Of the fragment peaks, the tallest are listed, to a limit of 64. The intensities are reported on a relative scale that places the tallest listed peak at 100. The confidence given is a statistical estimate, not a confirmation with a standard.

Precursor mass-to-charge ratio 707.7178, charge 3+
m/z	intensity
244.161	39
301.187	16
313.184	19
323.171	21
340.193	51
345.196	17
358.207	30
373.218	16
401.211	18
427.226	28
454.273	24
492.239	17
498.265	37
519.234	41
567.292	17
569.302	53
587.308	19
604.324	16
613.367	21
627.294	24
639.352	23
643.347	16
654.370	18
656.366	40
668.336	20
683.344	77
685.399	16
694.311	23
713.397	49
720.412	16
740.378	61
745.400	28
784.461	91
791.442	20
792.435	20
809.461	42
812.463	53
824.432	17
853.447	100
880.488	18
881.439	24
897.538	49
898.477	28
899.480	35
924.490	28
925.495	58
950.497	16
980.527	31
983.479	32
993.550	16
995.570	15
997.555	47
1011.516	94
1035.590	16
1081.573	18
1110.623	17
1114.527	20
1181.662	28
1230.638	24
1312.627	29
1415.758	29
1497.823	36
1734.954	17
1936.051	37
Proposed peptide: no confident match
Measured neutral mass: 2120.132 Da

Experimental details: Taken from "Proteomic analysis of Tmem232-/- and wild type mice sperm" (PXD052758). The sample was sourced from Mus musculus. The sample: material: sperm from caudal epididymis; time: 8 weeks old; multiplexed genotypes: Tmem232 knockout and wild type. Protease used: trypsin. Data were collected on timsTOF Pro. The peak lists were processed by MaxQuant, which moves fragments of known charge to their 1+ m/z.